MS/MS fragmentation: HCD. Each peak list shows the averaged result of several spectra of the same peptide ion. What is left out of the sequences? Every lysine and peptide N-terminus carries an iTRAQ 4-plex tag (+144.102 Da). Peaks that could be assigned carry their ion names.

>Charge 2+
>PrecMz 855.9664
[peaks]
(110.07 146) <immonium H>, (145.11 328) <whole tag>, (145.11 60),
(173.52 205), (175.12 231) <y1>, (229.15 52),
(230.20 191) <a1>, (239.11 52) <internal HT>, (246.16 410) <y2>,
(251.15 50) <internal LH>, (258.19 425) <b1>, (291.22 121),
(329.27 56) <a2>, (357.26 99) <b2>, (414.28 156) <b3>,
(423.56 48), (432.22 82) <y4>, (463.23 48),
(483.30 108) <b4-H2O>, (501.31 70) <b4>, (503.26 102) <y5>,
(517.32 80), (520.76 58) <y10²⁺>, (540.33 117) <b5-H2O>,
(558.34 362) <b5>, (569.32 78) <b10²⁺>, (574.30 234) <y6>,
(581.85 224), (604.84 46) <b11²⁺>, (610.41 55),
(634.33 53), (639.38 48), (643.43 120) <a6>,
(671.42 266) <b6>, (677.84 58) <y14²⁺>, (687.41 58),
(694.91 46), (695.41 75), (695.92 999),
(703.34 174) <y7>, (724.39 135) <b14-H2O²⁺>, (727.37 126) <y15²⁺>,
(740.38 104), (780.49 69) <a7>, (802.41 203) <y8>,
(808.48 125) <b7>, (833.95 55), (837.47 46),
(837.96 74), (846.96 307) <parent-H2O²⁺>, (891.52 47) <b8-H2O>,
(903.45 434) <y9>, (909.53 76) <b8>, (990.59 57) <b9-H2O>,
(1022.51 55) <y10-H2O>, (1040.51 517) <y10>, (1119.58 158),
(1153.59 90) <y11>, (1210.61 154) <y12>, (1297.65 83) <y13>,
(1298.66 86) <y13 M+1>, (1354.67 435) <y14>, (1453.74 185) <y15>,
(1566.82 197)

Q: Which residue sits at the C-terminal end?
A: R = arginine.

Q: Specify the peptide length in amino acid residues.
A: Number of residues: 16.

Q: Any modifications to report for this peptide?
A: Modifications to report: none.

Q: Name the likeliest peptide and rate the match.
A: LVGSGLHTVEAAGEAR
Confidence in the match: confident, 99%

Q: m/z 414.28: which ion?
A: m/z 414.28 is b3: the first 3 residues (LVG), charge 1+.

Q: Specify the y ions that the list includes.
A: y1, y2, y4, y5, y6, y7, y8, y9, y10, y11, y12, y13, y14 and y15.

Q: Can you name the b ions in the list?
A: b1, b2, b3, b4, b5, b6, b7, b8, b10 and b11.